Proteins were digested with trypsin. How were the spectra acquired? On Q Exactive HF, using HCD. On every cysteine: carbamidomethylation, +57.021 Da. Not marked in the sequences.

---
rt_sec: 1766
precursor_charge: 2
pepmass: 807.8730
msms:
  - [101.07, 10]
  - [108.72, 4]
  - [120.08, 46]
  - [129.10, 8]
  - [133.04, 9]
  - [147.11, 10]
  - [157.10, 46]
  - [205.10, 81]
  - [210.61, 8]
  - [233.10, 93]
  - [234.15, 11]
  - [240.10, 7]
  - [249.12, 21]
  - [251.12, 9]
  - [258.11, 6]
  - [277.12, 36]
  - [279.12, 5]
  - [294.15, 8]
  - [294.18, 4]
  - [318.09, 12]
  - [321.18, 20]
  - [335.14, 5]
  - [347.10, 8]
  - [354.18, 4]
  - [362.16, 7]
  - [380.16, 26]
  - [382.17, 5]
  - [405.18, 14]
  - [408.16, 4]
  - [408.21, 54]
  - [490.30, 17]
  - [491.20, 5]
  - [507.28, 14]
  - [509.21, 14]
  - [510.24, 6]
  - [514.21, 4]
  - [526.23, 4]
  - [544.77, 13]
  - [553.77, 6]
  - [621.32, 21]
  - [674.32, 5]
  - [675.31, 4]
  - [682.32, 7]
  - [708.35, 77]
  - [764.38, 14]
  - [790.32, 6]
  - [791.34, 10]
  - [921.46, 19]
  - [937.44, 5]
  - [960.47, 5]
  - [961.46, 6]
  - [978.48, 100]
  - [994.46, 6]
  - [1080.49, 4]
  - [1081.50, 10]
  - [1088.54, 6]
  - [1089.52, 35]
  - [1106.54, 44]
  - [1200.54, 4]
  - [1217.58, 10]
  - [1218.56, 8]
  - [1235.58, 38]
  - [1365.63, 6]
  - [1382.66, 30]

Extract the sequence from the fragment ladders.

The uncharged mass of the precursor at m/z 807.8730 (2+) is 1613.731 Da.

y series, read from the C-terminus, beginning at water plus a proton (19.018):
y1 147.11: +128.09 = K
y2 234.15: +87.04 = S
y3 321.18: +87.03 = S
y4 408.21: +87.03 = S
y5 507.28: +99.07 = V
y6 621.32: +114.04 = N
y7 708.35: +87.03 = S
y9 921.46: +213.11 = a gap that fits G + R, or N + V (order open)
y10 978.48: +57.02 = G
y11 1106.54: +128.06 = Q
y12 1235.58: +129.04 = E
y13 1382.66: +147.08 = F
From the final y ion to the whole peptide (MH+): 232.08 = a gap that fits M + T (order open)

b series, reading in from the N-terminus, initial value a proton (1.007):
b2 233.10: +232.09 = a gap that fits M + T (order open)
b3 380.16: +147.06 = F
b4 509.21: +129.05 = E

Sequence with mass gaps: <232.09>FEQG<213.11>SNVSSSK.

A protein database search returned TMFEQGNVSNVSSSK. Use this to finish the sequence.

232.09 = TM (calculated 232.088)
213.11 = NV (calculated 213.111)
Peptide mass: 1613.736 Da (calculated).

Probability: 0.90
Assignments: 101.07 [Imm-Q], 120.08 [Imm-F], 129.10 [y1-H2O+], 147.11 [y1+], 205.10 [a2+], 233.10 [b2+], 234.15 [y2+], 240.10 [EQ-H2O internal], 249.12 [FE-CO internal], 251.12 [MF-CO internal], 258.11 [EQ internal], 277.12 [FE internal], 279.12 [MF internal], 321.18 [y3+], 362.16 [b3-H2O+], 380.16 [b3+], 405.18 [FEQ internal], 408.16 [MFE internal], 408.21 [y4+], 491.20 [b4-H2O+], 507.28 [y5+], 509.21 [b4+], 544.77 [y11-H2O++], 553.77 [y11++], 621.32 [y6+], 708.35 [y7+], 790.32 [b7-H2O+], 921.46 [y9+], 960.47 [y10-H2O+], 961.46 [y10-NH3+], 978.48 [y10+], 1088.54 [y11-H2O+], 1089.52 [y11-NH3+], 1106.54 [y11+], 1217.58 [y12-H2O+], 1218.56 [y12-NH3+], 1235.58 [y12+], 1365.63 [y13-NH3+], 1382.66 [y13+]